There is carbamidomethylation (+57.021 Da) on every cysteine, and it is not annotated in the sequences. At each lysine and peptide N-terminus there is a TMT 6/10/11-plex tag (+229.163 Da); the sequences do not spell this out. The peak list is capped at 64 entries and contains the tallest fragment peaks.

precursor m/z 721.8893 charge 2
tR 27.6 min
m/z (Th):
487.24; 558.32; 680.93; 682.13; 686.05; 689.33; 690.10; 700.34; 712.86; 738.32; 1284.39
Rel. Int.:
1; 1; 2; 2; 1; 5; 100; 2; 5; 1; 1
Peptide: EGAAM[+15.9949]GFTGK
Confidence: 0.90
PTMs: oxidation on M5; Formula: C57[13C]8H105N13[15N]2O19S; Theoretical neutral mass: 1441.7641 Da; Precursor mass error: -0.0 ppm; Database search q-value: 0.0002; Neutral mass: 1441.764 Da
What each peak is: [(487.24, "b3"), (558.32, "b4"), (712.86, "precursor-18^2")]

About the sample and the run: Sample source (organism): Homo sapiens. The study tests whether modulating Wnt signalling (WNT3A, WNT4, WNT5A, WNT5B, WNT5A plus WNT5B, or the tankyrase inhibitor G007-LK) helps hiPSC-derived stage 7 insulin-producing cells mature toward adult human islets. Cells from three hiPSC lines at stages S6, S7 day 7, S7 day 14 and Wnt-modulated S7 cells, together with pooled adult human islets, were compared by TMT 11-plex global proteomics. Each LC-MS run is one basic-pH fraction of a multiplexed pool, so each run holds all conditions. Conditions of this sample: run type: fraction series; material: hiPSC-derived pancreatic endocrine cells and adult pancreatic islets (mixed in TMT pool); extract: basic pH reversed-phase peptide fraction. The peptides come from proteins digested with trypsin. How were the spectra acquired? On Orbitrap Fusion, using CID. Fragment tolerance: 0.5 m/z.